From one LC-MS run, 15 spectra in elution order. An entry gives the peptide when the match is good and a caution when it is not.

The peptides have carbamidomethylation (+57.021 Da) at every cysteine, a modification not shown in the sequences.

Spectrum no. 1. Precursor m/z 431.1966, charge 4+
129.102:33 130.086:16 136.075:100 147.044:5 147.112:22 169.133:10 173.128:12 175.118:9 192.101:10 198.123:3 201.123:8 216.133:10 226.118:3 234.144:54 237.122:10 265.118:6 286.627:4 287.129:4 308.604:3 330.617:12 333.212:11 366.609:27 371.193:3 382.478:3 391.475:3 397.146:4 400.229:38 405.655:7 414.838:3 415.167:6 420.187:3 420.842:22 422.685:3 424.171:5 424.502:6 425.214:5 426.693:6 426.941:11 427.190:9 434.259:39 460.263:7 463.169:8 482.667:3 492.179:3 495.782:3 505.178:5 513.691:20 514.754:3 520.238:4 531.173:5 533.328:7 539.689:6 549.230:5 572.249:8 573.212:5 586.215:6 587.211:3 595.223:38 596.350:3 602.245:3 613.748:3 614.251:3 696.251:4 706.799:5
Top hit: YTDQADASGNKVTVSK, carrying a potassium ion in place of a proton (+37.956 Da) at an undetermined site (0.90)
Fragment matches: [(147.112, "y1 +K"), (234.144, "y2 +S"), (333.212, "y3 +V"), (434.259, "y4 +T"), (533.328, "y5 +V"), (460.263, "y9(2+)"), (495.782, "y10(2+) +A"), (520.238, "y15(3+)"), (265.118, "b2 +YT"), (595.223, "b11(2+)"), (129.102, "y1-H2O"), (130.086, "y1-NH3"), (216.133, "y2-H2O"), (586.215, "b11-H2O(2+)"), (237.122, "a2"), (426.693, "prec-H2O(4+)"), (426.941, "prec-NH3(4+)"), (173.128, "int(VT-CO)"), (201.123, "int(VT)"), (136.075, "imm. Y"), (427.190, "prec-NH3(4+) isotope")]

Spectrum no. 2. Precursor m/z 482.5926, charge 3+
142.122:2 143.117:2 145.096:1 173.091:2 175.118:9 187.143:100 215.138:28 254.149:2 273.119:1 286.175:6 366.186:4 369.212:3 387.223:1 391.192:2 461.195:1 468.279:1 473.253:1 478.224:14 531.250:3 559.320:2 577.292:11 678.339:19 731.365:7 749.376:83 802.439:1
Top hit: no peptide assigned

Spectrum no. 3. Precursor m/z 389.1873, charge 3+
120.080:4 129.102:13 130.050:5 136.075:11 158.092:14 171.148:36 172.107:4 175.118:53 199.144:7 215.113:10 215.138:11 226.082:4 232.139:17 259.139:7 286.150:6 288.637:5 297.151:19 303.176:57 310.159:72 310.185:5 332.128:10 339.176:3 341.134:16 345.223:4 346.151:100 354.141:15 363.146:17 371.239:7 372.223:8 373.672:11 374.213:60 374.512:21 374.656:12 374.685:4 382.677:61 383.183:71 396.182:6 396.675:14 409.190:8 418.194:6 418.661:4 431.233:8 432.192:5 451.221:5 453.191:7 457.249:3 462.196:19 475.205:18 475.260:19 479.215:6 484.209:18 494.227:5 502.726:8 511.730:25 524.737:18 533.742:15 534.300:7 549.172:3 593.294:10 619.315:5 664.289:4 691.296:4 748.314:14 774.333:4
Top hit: VVLEPDTAAGR with a calcium ion in place of two protons (+37.947 Da); the site is not settled (0.90)
Fragment matches: [(175.118, "y1 +R"), (232.139, "y2 +G"), (303.176, "y3 +A"), (374.213, "y4 +A"), (475.260, "y5 +T"), (484.209, "y9(2+)"), (533.742, "y10(2+) +V"), (199.144, "b2 +VV"), (479.215, "b4 +LE(ca)"), (691.296, "b6 +PD"), (158.092, "y1-NH3"), (215.113, "y2-NH3"), (286.150, "y3-NH3"), (457.249, "y5-H2O"), (418.661, "y8-H2O(2+)"), (475.205, "y9-H2O(2+)"), (524.737, "y10-H2O(2+)"), (774.333, "b7-H2O"), (171.148, "a2"), (451.221, "a4"), (383.183, "prec-H2O(3+)")]

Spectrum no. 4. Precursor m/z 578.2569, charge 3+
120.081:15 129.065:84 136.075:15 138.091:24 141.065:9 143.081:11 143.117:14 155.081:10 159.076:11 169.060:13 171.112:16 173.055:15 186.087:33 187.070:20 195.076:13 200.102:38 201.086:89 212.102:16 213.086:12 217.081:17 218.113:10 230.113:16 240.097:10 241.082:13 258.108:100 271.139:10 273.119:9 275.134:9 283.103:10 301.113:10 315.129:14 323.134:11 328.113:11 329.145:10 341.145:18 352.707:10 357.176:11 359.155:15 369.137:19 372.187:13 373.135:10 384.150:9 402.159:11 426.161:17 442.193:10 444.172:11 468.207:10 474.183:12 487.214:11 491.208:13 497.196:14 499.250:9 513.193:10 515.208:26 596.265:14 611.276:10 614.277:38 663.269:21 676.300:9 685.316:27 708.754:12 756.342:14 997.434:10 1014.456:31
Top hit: GAEGEAVAAQTGAETN(deam)GQA (0.95)
Fragment matches: [(218.113, "y2 +QA"), (275.134, "y3 +G"), (491.208, "y5 +TN(deam)"), (129.065, "b2 +GA"), (258.108, "b3 +E"), (315.129, "b4 +G"), (444.172, "b5 +E"), (515.208, "b6 +A"), (614.277, "b7 +V"), (685.316, "b8 +A"), (200.102, "y2-H2O"), (201.086, "y2-NH3"), (373.135, "y4-NH3"), (474.183, "y5-NH3"), (240.097, "b3-H2O"), (426.161, "b5-H2O"), (497.196, "b6-H2O"), (596.265, "b7-H2O"), (230.113, "a3"), (487.214, "a6"), (141.065, "int(TG-H2O)"), (143.081, "int(AA)"), (143.117, "int(AV-CO)"), (159.076, "int(TG)"), (169.060, "int(EG-H2O)"), (171.112, "int(AV)"), (173.055, "int(N(deam)G)"), (186.087, "int(GQ)"), (187.070, "int(EG)"), (217.081, "int(TN(deam))"), (271.139, "int(AAQ)"), (301.113, "int(N(deam)GQ)"), (357.176, "int(GEAV)"), (359.155, "int(TGAE)"), (372.187, "int(AAQT)"), (402.159, "int(TN(deam)GQ)")]

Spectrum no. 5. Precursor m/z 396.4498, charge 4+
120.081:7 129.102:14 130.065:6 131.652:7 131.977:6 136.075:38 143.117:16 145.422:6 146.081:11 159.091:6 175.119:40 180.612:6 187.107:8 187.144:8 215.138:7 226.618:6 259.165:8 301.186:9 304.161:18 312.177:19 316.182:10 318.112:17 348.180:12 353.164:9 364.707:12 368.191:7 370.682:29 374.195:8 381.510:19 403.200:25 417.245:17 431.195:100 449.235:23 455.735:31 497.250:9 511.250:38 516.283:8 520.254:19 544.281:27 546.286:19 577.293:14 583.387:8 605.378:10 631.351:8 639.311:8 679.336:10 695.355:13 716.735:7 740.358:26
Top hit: M(ox)TSILE(-h2o)GIYQHHR (0.65) / M(ox)T(-h2o)SILEGIYQHHR (0.15) / M(ox)TS(-h2o)ILEGIYQHHR (0.10)
Fragment matches (best match): [(175.119, "y1 +R"), (312.177, "y2 +H"), (449.235, "y3 +H"), (577.293, "y4 +Q"), (740.358, "y5 +Y"), (370.682, "y5(2+)"), (455.735, "y7(2+) +GI"), (304.161, "y7(3+)"), (511.250, "y8(2+) +E(-h2o)"), (318.112, "b3-H2O"), (431.195, "b4-H2O"), (544.281, "b5-H2O"), (136.075, "imm. Y")]

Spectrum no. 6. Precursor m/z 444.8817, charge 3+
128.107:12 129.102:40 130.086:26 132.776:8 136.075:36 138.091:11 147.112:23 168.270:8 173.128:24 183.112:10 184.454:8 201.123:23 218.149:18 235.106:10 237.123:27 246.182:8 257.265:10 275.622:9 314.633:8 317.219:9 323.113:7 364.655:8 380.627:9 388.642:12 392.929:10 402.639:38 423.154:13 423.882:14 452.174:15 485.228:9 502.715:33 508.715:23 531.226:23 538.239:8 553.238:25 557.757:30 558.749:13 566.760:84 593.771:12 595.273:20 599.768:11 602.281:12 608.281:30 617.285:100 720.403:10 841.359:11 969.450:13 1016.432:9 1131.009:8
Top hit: VTYGESEVLVAK and a calcium ion in place of two protons (+37.947 Da), position not fixed by the fragments (0.90)
Fragment matches: [(147.112, "y1 +K"), (218.149, "y2 +A"), (317.219, "y3 +V"), (969.450, "y9"), (485.228, "y9(2+)"), (566.760, "y10(2+) +Y"), (617.285, "y11(2+) +T"), (201.123, "b2 +VT"), (1016.432, "b9"), (129.102, "y1-H2O"), (130.086, "y1-NH3"), (557.757, "y10-H2O(2+)"), (608.281, "y11-H2O(2+)"), (183.112, "b2-H2O"), (173.128, "a2"), (136.075, "imm. Y")]

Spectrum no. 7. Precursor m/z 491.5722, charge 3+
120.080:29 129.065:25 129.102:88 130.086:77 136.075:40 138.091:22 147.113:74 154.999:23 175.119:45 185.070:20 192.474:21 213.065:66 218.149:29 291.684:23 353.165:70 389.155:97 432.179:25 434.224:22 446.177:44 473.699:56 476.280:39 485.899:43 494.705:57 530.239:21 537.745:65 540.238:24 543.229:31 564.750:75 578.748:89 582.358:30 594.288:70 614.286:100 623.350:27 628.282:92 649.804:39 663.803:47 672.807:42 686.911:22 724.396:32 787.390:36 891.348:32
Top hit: GDIIGPADNPPAVAK with a calcium ion in place of two protons (+37.947 Da); the site is not settled (0.40)
Fragment matches: [(147.113, "y1 +K"), (218.149, "y2 +A"), (582.358, "y6"), (291.684, "y6(2+)"), (537.745, "y11(2+)"), (594.288, "y12(2+) +I"), (434.224, "y13(3+) +I"), (891.348, "b9"), (129.102, "y1-H2O"), (130.086, "y1-NH3"), (485.899, "prec-NH3(3+)")]

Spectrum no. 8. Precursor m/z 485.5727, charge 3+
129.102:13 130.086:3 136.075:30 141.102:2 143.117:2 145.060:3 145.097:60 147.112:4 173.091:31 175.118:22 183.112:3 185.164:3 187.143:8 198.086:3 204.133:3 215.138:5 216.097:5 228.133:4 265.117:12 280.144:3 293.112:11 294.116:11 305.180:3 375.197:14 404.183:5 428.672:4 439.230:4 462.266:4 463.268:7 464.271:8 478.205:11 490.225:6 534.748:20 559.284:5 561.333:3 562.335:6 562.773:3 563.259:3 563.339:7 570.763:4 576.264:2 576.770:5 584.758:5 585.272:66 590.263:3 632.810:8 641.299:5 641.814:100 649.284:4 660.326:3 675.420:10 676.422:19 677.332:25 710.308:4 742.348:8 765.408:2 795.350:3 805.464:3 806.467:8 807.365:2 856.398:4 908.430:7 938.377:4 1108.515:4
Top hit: TALTIVGSAEDAER + a sodium ion in place of a proton (+21.982 Da) (site open) (0.90)
Fragment matches: [(175.118, "y1 +R"), (375.197, "y3 +AE"), (490.225, "y4 +D"), (428.672, "y8(2+)"), (478.205, "y9(2+) +V"), (534.748, "y10(2+) +I"), (585.272, "y11(2+) +T"), (641.814, "y12(2+) +L"), (677.332, "y13(2+) +A"), (173.091, "b2 +TA"), (938.377, "y9-NH3"), (576.264, "y11-H2O(2+)"), (632.810, "y12-H2O(2+)"), (145.097, "a2"), (145.060, "int(GS)"), (187.143, "int(LT-CO)"), (198.086, "int(GSA-H2O)"), (215.138, "int(LT)"), (216.097, "int(GSA)")]

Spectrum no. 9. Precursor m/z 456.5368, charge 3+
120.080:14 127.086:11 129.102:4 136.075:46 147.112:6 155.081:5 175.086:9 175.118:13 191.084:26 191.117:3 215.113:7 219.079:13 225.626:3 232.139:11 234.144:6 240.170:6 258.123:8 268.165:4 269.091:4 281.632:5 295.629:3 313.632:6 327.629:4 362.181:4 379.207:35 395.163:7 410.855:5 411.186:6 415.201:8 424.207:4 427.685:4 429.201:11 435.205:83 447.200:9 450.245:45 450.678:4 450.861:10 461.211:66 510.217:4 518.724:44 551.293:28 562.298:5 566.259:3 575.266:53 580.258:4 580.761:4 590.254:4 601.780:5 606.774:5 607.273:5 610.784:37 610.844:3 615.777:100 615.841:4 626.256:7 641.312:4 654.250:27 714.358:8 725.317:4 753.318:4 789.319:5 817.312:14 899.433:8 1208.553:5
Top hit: M(ox)ALDGQYTAFGR plus a sodium ion in place of a proton (+21.982 Da), site not determined (0.90)
Fragment matches: [(175.118, "y1 +R"), (232.139, "y2 +G"), (379.207, "y3 +F"), (450.245, "y4 +A"), (225.626, "y4(2+)"), (551.293, "y5 +T"), (714.358, "y6 +Y"), (899.433, "y8 +GQ"), (518.724, "y9(2+) +D(na)"), (575.266, "y10(2+) +L"), (610.784, "y11(2+) +A"), (219.079, "b2 +M(ox)A"), (654.250, "b6"), (817.312, "b7 +Y"), (215.113, "y2-NH3"), (362.181, "y3-NH3"), (566.259, "y10-H2O(2+)"), (601.780, "y11-H2O(2+)"), (155.081, "b2-CH4SO"), (268.165, "b3-CH4SO"), (590.254, "b6-CH4SO"), (753.318, "b7-CH4SO"), (191.084, "a2"), (626.256, "a6"), (789.319, "a7"), (435.205, "prec-CH4SO(3+)"), (450.861, "prec-NH3(3+)"), (120.080, "imm. F"), (136.075, "imm. Y")]

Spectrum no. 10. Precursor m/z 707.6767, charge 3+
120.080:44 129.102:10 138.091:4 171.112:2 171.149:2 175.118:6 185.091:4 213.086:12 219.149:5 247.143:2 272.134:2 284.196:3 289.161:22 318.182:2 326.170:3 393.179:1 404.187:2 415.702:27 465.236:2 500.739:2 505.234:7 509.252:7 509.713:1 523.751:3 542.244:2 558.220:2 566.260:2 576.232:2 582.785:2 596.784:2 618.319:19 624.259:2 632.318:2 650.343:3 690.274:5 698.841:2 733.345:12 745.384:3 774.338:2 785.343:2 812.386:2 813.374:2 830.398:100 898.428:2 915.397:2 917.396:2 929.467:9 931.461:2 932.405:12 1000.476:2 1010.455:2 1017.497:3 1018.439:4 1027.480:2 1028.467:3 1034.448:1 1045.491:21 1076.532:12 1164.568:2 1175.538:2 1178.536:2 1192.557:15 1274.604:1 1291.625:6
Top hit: FKET(-h2o)GDNTGIFVPDITDNR (0.35) / FKE(-h2o)TGDNTGIFVPDITDNR (0.20) / FKETGD(-h2o)NTGIFVPDITDNR (0.15) / FKETGDNT(-h2o)GIFVPDITDNR (0.10)
Fragment matches (best match): [(175.118, "y1 +R"), (289.161, "y2 +N"), (404.187, "y3 +D"), (505.234, "y4 +T"), (618.319, "y5 +I"), (733.345, "y6 +D"), (830.398, "y7 +P"), (415.702, "y7(2+)"), (929.467, "y8 +V"), (465.236, "y8(2+)"), (1076.532, "y9 +F"), (774.338, "b7"), (932.405, "b9 +TG"), (1045.491, "b10 +I"), (1192.557, "b11 +F"), (596.784, "b11(2+)"), (1291.625, "b12 +V"), (272.134, "y2-NH3"), (812.386, "y7-H2O"), (813.374, "y7-NH3"), (1027.480, "b10-H2O"), (1028.467, "b10-NH3"), (1175.538, "b11-NH3"), (1274.604, "b12-NH3"), (1017.497, "a10"), (1164.568, "a11"), (171.112, "int(GI)"), (185.091, "int(ET(-h2o)-CO)"), (213.086, "int(ET(-h2o))"), (219.149, "int(FV-CO)"), (247.143, "int(FV)"), (318.182, "int(GIF)"), (326.170, "int(PDI)"), (542.244, "int(PDITD)"), (120.080, "imm. F")]

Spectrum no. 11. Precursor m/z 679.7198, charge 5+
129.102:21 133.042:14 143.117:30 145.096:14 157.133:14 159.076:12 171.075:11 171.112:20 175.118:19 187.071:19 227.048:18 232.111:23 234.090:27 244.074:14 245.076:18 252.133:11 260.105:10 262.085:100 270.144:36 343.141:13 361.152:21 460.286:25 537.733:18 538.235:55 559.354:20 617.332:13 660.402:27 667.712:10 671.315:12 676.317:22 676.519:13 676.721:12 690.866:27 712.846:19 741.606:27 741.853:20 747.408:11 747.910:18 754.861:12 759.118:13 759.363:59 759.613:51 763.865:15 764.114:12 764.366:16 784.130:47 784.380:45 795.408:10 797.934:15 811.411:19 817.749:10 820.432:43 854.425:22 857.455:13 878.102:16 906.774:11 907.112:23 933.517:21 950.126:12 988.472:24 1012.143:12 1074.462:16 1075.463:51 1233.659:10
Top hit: TCVADESAEN(-nh3)CDKSLHTLFGDKLCTVATLR (0.60)
Fragment matches: [(175.118, "y1 +R"), (460.286, "y4 +ATL"), (559.354, "y5 +V"), (660.402, "y6 +T"), (820.432, "y7 +C"), (933.517, "y8 +L"), (1233.659, "y11 +GDK"), (617.332, "y11(2+)"), (690.866, "y12(2+) +F"), (747.408, "y13(2+) +L"), (797.934, "y14(2+) +T"), (811.411, "y21(3+)"), (854.425, "y22(3+) +E"), (878.102, "y23(3+) +A"), (907.112, "y24(3+) +S"), (950.126, "y25(3+) +E"), (988.472, "y26(3+) +D"), (1012.143, "y27(3+) +A"), (262.085, "b2 +TC"), (361.152, "b3 +V"), (857.455, "y15-H2O(2+)"), (244.074, "b2-H2O"), (343.141, "b3-H2O"), (234.090, "a2"), (676.317, "prec-NH3(5+)"), (143.117, "int(VA-CO)"), (159.076, "int(SA)"), (171.112, "int(VA)"), (187.071, "int(AD)"), (232.111, "int(CV-CO)"), (245.076, "int(DE)"), (260.105, "int(CV)"), (133.042, "imm. C(cam)"), (676.519, "prec-NH3(5+) isotope"), (676.721, "prec-NH3(5+) 2nd isotope"), (747.910, "y13(2+) isotope")]

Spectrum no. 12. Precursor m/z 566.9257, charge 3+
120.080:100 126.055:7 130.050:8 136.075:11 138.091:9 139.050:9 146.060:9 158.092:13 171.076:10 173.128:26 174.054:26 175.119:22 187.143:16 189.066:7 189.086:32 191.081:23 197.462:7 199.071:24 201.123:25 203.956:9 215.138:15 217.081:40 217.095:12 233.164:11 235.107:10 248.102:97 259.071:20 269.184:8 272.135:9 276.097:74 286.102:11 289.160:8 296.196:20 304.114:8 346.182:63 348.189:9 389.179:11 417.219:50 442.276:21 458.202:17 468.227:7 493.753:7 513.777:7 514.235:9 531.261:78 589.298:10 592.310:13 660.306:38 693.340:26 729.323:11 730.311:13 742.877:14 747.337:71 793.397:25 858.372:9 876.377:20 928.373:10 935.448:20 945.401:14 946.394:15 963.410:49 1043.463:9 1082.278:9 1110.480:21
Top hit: GW(diox)LSLFSESENAGNR (0.90)
Fragment matches: [(175.119, "y1 +R"), (289.160, "y2 +N"), (346.182, "y3 +G"), (417.219, "y4 +A"), (531.261, "y5 +N"), (660.306, "y6 +E"), (747.337, "y7 +S"), (876.377, "y8 +E"), (963.410, "y9 +S"), (1110.480, "y10 +F"), (276.097, "b2 +GW(diox)"), (389.179, "b3 +L"), (589.298, "b5 +SL"), (158.092, "y1-NH3"), (272.135, "y2-NH3"), (514.235, "y5-NH3"), (729.323, "y7-H2O"), (730.311, "y7-NH3"), (858.372, "y8-H2O"), (945.401, "y9-H2O"), (946.394, "y9-NH3"), (458.202, "b4-H2O"), (248.102, "a2"), (173.128, "int(LS-CO)"), (189.086, "int(SE-CO)"), (199.071, "int(SE-H2O)"), (201.123, "int(LS)"), (217.081, "int(SE)"), (217.095, "int(FS-H2O)"), (235.107, "int(FS)"), (286.102, "int(SES-H2O)"), (304.114, "int(SES)"), (348.189, "int(SLF)"), (120.080, "imm. F")]

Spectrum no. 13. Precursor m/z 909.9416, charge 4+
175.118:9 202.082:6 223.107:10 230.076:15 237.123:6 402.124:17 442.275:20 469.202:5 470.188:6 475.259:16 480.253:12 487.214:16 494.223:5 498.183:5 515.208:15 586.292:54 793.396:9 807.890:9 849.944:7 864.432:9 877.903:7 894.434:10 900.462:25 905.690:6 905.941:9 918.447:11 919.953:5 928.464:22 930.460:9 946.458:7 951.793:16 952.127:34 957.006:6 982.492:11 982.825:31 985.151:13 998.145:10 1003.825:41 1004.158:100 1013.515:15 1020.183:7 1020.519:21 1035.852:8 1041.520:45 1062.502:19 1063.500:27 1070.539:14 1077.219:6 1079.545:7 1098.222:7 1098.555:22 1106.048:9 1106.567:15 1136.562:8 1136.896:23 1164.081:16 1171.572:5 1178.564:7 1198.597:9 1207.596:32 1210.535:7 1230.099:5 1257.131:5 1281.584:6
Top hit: unassigned

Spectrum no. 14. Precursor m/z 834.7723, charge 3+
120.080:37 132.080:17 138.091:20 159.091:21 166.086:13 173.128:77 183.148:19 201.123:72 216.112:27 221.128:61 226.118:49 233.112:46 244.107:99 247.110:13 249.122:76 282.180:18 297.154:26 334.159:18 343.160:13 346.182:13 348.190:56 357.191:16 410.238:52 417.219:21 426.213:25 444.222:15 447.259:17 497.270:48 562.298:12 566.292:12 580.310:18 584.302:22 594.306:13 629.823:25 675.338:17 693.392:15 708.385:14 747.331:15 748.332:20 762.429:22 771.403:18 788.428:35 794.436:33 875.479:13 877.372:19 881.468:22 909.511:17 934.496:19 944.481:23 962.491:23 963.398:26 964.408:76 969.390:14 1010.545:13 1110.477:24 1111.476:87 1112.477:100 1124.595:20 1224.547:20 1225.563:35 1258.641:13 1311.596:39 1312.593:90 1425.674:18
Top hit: TFVVNNISSPQALSPIAQSTITVS(fo) (0.35)
Fragment matches: [(233.112, "y2 +VS(fo)"), (334.159, "y3 +T"), (249.122, "b2 +TF"), (348.190, "b3 +V"), (447.259, "b4 +V"), (675.338, "b6 +NN"), (788.428, "b7 +I"), (962.491, "b9 +SS"), (1258.641, "b12 +PQA"), (771.403, "b7-NH3"), (944.481, "b9-H2O"), (221.128, "a2"), (934.496, "a9"), (282.180, "int(PIA)"), (297.154, "int(PQA)"), (410.238, "int(PQAL)"), (497.270, "int(PQALS)"), (120.080, "imm. F")]

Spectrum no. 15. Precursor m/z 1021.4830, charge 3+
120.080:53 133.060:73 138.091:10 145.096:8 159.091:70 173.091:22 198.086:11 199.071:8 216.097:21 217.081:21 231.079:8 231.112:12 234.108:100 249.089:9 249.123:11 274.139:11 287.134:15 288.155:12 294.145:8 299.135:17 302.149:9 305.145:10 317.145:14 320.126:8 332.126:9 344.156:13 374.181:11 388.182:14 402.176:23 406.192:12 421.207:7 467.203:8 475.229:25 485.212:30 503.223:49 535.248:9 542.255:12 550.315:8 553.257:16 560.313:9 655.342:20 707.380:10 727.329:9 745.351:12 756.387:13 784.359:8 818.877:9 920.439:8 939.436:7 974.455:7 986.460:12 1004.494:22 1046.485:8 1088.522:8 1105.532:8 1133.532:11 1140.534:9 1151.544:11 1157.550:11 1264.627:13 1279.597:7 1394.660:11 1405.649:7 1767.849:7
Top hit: GSAWTPTTGNAITM(ox)TFIETGANTGIFTATN (0.90)
Fragment matches: [(133.060, "y1 +N"), (234.108, "y2 +T"), (305.145, "y3 +A"), (406.192, "y4 +T"), (553.257, "y5 +F"), (216.097, "b3 +GSA"), (402.176, "b4 +W"), (503.223, "b5 +T"), (1157.550, "b12"), (217.081, "y2-NH3"), (287.134, "y3-H2O"), (388.182, "y4-H2O"), (535.248, "y5-H2O"), (920.439, "y9-H2O"), (198.086, "b3-H2O"), (485.212, "b5-H2O"), (784.359, "b8-H2O"), (1140.534, "b12-NH3"), (374.181, "a4"), (475.229, "a5"), (145.096, "int(TA-CO)"), (173.091, "int(TA)"), (231.079, "int(TM(ox)-H2O)"), (231.112, "int(TF-H2O)"), (249.089, "int(TM(ox))"), (249.123, "int(TF)"), (274.139, "int(TAT)"), (344.156, "int(TGNA)"), (421.207, "int(FTAT)"), (542.255, "int(PTTGNA)"), (120.080, "imm. F"), (159.091, "imm. W")]

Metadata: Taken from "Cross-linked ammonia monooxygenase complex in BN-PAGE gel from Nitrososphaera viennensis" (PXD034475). The biological material was derived from Nitrososphaera viennensis EN76. The study investigates the subunit composition and structure of the archaeal ammonia monooxygenase (AMO) complex. This dataset holds the in-gel DSSO cross-linking of the AMO band cut from a blue-native PAGE gel of Nitrososphaera viennensis membrane extracts, one sample measured with and without FAIMS at several compensation voltages. Experimental condition: strain: EN76; material: membrane protein complex (ammonia monooxygenase band); treatment: DSSO cross-linking; medium: freshwater medium with ammonium chloride and pyruvate, continuous culture; extract: DDM membrane extract, BN-PAGE band 7. The proteins were cleaved with trypsin. Fragmentation by HCD; spectra measured on Q Exactive HF.